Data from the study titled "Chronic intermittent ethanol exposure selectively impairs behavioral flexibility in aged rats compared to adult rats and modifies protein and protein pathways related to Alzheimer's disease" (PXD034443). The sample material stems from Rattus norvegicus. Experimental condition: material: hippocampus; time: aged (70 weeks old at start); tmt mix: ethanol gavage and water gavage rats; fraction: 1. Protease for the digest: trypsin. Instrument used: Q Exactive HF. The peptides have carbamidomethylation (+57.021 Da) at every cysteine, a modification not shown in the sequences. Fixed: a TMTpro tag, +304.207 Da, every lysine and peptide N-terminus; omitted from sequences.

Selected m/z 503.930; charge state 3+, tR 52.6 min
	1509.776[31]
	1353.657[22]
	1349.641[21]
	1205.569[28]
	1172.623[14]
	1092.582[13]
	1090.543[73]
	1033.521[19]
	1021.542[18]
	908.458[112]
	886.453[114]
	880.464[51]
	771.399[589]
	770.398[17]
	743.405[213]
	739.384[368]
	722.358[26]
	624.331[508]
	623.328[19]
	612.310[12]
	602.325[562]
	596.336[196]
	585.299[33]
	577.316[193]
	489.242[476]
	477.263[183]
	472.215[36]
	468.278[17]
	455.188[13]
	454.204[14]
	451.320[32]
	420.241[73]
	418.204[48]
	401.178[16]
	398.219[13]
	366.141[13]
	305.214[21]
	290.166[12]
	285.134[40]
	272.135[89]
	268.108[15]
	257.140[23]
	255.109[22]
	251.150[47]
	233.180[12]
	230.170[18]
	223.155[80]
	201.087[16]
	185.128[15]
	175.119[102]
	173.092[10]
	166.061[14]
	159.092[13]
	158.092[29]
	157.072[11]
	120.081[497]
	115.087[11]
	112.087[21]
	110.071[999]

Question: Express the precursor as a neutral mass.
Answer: Using (m/z − 1.00728) × 3, the mass is 1508.768 Da.

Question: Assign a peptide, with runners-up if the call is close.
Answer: DGFFHIAENR
Estimated probability: 99%
Lower-ranked matches: n/a

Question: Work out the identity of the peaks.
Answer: immonium H = 110.071; immonium R-NH3 = 112.087; immonium F = 120.081; y1-NH3 = 158.092; internal AE-CO = 173.092; y1 = 175.119; internal IA = 185.128; internal AE = 201.087; internal HI-CO = 223.155; internal HI = 251.150; internal FH-CO = 257.140; y2-NH3 = 272.135; internal FH = 285.134; intact tag = 305.214; internal FHI = 398.219; y3-NH3 = 401.178; y3 = 418.204; b1 = 420.241; y4-NH3 = 472.215; b2 = 477.263; y4 = 489.242; y5-NH3 = 585.299; a3 = 596.336; y5 = 602.325; b3 = 624.331; y6-NH3 = 722.358; y6 = 739.384; a4 = 743.405; b4 = 771.399; a5 = 880.464; y7 = 886.453; b5 = 908.458; b6 = 1021.542; y8 = 1033.521; y9 = 1090.543; b7 = 1092.582; precursor = 1509.776

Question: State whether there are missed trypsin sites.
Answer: Zero.